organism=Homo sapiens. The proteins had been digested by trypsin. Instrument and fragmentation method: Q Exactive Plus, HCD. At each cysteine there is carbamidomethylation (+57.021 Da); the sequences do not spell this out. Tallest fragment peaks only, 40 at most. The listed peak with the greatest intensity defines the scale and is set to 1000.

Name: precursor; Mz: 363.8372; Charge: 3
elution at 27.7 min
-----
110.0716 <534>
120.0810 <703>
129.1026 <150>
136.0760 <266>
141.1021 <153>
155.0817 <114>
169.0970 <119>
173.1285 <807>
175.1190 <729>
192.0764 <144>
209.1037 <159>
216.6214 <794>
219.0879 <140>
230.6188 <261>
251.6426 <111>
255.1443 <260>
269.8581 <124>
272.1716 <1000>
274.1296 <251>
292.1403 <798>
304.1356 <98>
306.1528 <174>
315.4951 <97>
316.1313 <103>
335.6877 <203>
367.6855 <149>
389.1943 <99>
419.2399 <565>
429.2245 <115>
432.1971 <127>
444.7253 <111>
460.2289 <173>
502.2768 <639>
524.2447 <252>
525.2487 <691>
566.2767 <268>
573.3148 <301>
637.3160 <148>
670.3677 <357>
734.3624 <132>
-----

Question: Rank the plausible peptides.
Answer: M(+15.99)AHPAM(+15.99)FPR
Estimated probability: 99%

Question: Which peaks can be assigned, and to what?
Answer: imm. H = 110.0716 | imm. F = 120.0810 | b2-CH4SO+ = 155.0817 | y1+ = 175.1190 | y2-NH3+ = 255.1443 | y2+ = 272.1716 | b3-CH4SO+ = 292.1403 | int. PAM(+15.99) = 316.1313 | y6-CH4SO++ = 335.6877 | y6++ = 367.6855 | b4-CH4SO+ = 389.1943 | y3+ = 419.2399 | b5-CH4SO+ = 460.2289 | y4-CH4SO+ = 502.2768 | y4+ = 566.2767 | y5-CH4SO+ = 573.3148 | y5+ = 637.3160 | y6-CH4SO+ = 670.3677 | y6+ = 734.3624

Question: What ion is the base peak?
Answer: What appears at m/z 272.1716 is y2+, namely the last 2 residues (PR), charge 1+.

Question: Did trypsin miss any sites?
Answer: Zero missed sites.